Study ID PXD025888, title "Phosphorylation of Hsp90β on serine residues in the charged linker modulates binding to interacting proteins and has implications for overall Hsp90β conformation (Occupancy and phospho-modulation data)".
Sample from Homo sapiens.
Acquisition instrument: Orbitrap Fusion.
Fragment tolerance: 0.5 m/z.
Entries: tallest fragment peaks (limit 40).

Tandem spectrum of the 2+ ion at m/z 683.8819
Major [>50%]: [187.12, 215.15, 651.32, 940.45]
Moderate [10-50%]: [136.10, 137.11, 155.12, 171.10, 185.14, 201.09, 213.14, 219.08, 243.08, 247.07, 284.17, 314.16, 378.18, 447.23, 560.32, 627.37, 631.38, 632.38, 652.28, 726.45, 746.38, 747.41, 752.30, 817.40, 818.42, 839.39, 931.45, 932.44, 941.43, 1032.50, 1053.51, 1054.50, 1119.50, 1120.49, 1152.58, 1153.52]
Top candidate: TLVITSTPASPNR(+10.01)
Conf.: near certain
Modifications: a heavy SILAC label on R13
Elemental formula: C52[13C]6H101N13[15N]4O20
Calculated monoisotopic mass: 1365.7491 Da
Explained intensity: 55%
Species: Homo sapiens
Observed mass: 1365.749 Da
Order taken from the database: T1-L2, P8-N12
Fragment assignments: 185.14 is y1; 187.12 is a2; 215.15 is b2; 314.16 is b3; 378.18 is y3-H2O; 651.32 is y6; 652.28 is y6 M+1; 752.30 is y7; 839.39 is y8; 940.45 is y9; 941.43 is y9 M+1; 1053.51 is y10; 1054.50 is y10 M+1; 1152.58 is y11